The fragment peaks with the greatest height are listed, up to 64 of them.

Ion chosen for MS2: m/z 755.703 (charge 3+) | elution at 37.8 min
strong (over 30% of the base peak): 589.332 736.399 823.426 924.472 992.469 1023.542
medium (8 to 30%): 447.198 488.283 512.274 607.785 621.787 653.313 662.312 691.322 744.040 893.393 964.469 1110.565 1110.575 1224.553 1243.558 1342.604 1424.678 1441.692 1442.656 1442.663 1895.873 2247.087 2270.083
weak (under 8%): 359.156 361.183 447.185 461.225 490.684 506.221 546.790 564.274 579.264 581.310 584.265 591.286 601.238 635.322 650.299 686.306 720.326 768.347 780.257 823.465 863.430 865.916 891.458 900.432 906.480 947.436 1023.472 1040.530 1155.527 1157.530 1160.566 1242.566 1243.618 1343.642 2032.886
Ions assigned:
  488.283 y4
  589.332 y5
  736.399 y6
  823.426 y7
  924.472 y8
  1023.542 y9
  512.274 y9^2+
  1110.575 y10
  893.393 b9
  447.198 b9^2+
  992.469 b10
  1155.527 b11
  1242.566 b12
  621.787 b12^2+
  1442.663 b14
  906.480 y8-18
  546.790 y10-18^2+
  1224.553 b12-18
  662.312 b13-18^2+
  1424.678 b14-18
  964.469 a10
  359.156 int. VGSD
  1243.558 b12 M+1
Proposed peptides:
- AKDYGVGSDVYSVTSFTELAR, probability 90%
Modified residues: none
Chemical formula: C100H153N25O35
Theoretical neutral mass: 2264.0961 Da
Intensity explained: 63%
Backbone bonds with an ion: 9 of 20
Protein match: Pyruvate dehydrogenase E1 component (aceE, P0AFG9)
Protein positions: 747-767
Taxon: Escherichia coli

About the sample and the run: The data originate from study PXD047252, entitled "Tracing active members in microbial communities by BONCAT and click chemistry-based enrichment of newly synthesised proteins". The study's record names Saccharomyces cerevisiae and Escherichia coli str. K-12 substr. W3110. Sample conditions: extract: newly synthesised protein eluate (amino acid-blocked streptavidin beads). The proteins underwent trypsin digestion. Instrument: Bruker Daltonics timsTOF series.